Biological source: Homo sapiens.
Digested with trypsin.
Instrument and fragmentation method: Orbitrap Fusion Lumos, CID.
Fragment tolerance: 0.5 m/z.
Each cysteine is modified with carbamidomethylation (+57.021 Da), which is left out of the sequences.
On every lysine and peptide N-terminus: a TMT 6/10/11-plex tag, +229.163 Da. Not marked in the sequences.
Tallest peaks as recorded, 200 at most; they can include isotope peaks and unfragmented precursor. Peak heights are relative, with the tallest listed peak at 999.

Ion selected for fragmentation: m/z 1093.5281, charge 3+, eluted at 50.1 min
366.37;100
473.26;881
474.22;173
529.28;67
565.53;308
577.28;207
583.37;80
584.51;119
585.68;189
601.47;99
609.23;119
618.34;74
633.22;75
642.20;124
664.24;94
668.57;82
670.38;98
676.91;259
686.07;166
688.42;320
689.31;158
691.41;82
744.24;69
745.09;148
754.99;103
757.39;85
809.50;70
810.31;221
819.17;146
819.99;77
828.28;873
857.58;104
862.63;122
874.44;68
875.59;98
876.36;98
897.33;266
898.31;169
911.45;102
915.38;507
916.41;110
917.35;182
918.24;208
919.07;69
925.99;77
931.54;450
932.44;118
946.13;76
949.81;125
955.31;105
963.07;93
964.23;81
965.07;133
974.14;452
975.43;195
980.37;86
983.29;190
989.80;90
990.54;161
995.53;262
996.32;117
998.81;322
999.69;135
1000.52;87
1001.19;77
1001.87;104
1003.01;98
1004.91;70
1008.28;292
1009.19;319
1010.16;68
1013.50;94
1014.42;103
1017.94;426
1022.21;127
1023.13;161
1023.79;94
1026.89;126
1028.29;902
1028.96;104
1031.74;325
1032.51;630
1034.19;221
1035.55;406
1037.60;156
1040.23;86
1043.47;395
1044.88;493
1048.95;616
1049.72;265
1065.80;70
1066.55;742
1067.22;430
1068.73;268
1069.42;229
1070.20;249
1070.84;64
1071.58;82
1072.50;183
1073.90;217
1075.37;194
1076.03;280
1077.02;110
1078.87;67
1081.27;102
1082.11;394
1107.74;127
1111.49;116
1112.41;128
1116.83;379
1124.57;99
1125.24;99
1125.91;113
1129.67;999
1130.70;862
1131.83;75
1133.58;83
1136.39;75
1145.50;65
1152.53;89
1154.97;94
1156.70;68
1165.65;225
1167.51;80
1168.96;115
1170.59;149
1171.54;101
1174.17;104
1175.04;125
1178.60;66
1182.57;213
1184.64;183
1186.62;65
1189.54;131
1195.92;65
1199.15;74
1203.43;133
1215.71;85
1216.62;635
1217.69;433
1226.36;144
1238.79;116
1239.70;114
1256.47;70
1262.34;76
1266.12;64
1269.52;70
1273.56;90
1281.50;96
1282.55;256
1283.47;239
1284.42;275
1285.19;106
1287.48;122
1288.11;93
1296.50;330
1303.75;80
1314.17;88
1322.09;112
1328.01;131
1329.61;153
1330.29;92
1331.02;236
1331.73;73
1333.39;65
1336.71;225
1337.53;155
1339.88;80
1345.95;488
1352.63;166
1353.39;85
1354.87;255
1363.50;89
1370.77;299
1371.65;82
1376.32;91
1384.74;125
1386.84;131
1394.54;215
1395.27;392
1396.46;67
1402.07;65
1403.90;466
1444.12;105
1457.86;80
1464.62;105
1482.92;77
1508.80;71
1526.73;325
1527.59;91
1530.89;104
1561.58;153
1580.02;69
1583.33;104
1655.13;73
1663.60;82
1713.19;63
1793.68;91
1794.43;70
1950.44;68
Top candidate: SHSESASPSALSSS[Phospho]PNNLSPTGWSQPK
How sure: 0.80
Other candidates: SHSESASPSALSS[Phospho]SPNNLSPTGWSQPK (confidence 0.10); SHSESASPSALS[Phospho]SSPNNLSPTGWSQPK (confidence 0.05)
Protein: RAF proto-oncogene serine/threonine-protein kinase (RAF1, P04049); Location: 283-309; Precursor neutral mass: 3277.562 Da
Annotated peaks for the first candidate: 473.26 [y2]; 601.47 [y3]; 688.42 [y4]; 874.44 [y5]; 931.54 [y6]; 1032.51 [y7]; 1129.67 [y8]; 565.53 [y8²⁺]; 1216.62 [y9]; 1329.61 [y10]; 911.45 [y14²⁺]; 998.81 [y16²⁺]; 1182.57 [y20²⁺]; 757.39 [b5]; 915.38 [b7]; 1170.59 [b10]; 975.43 [b17²⁺]; 1031.74 [b18²⁺]; 1296.50 [b23²⁺]; 1403.90 [b25²⁺]; 583.37 [y3-H2O]; 810.31 [b6-H2O]; 897.33 [b7-H2O]; 1152.53 [b10-H2O]; 1352.63 [b12-H2O]; 1066.55 [b19-H2O²⁺]; 670.38 [b4 or y4-H2O]; 828.28 [b6 or y13²⁺]; 1075.37 [b19²⁺ or b20-H3PO4²⁺]; 474.22 [y2 isotope]; 689.31 [y4 isotope]; 898.31 [b7-H2O isotope]; 916.41 [b7 isotope]; 932.44 [y6 isotope]; 1130.70 [y8 isotope]; 1171.54 [b10 isotope]; 1217.69 [y9 isotope]